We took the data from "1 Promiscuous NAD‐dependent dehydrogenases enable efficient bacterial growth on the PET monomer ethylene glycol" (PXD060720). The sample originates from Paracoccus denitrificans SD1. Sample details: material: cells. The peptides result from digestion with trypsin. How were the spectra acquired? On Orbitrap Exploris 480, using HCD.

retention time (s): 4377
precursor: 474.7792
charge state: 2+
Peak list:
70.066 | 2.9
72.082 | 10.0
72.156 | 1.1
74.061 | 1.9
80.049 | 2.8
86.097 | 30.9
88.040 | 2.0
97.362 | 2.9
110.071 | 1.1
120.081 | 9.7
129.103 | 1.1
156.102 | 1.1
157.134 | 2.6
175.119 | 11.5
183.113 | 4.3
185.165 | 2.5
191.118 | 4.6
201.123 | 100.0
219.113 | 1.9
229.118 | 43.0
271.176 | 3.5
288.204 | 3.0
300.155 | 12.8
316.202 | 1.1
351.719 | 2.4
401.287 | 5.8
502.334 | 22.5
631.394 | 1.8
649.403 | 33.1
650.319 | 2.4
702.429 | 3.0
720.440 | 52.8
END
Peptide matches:
* DLAFTIIR	high
Mods: none
Elemental formula: C44H73N11O12
Error: -0.2 ppm
Share of listed intensity explained: 91%
Cleavages seen: 6 of 7
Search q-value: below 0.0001
Source protein: 2-oxoisovalerate dehydrogenase subunit alpha (Pden_4757, A1BBC4)
Protein's organism: Paracoccus denitrificans
Observed mass: 947.544 Da
Order taken from the database: D1-L2
Peak identities: 74.06 immonium T, 86.10 immonium L/I, 88.04 a1, 120.08 immonium F, 175.12 y1, 191.12 int AF-CO, 201.12 a2, 219.11 int AF, 229.12 b2, 271.18 y2-NH3, 288.20 y2, 300.16 b3, 316.20 y5-H2O(2+), 351.72 y6-H2O(2+), 401.29 y3, 502.33 y4, 631.39 y5-H2O, 649.40 y5, 702.43 y6-H2O, 720.44 y6